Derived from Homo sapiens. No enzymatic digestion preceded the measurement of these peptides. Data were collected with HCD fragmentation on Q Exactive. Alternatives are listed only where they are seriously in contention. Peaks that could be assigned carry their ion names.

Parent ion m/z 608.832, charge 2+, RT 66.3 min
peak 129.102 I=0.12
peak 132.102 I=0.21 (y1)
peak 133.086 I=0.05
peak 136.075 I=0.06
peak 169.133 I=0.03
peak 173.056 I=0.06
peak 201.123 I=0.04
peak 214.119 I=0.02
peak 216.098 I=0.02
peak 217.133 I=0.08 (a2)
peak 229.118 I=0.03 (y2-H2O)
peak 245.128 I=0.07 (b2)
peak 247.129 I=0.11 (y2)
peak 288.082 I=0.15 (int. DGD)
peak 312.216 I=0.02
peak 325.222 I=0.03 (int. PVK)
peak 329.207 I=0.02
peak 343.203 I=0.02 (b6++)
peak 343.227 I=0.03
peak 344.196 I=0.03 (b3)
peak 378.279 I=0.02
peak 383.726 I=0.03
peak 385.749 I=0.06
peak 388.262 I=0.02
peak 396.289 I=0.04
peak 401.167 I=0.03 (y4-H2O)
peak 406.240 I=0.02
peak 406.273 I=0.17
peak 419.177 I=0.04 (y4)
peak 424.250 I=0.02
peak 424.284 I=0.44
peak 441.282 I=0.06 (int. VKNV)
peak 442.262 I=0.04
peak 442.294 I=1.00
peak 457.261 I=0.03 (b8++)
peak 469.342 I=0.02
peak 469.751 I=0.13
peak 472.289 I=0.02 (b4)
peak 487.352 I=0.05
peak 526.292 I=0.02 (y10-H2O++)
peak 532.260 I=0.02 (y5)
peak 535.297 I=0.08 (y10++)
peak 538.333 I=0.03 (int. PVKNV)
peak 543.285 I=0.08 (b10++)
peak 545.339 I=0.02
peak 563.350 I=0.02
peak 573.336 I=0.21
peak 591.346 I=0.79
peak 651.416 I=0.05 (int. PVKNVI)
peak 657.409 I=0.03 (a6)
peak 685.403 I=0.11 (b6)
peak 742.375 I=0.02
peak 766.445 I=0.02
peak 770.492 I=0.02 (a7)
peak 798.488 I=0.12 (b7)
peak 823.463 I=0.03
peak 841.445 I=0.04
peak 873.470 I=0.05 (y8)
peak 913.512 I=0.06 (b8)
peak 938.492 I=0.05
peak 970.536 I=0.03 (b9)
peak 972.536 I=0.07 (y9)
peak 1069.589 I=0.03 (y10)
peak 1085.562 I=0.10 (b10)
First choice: FPVKNVIDGDL
Reliability: near certain
Molecular formula: C56H89N13O17
Explained intensity: 33%
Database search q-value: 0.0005
Source protein: Splicing factor 3B subunit 3 (SF3B3, Q15393)
Protein positions: 1168-1178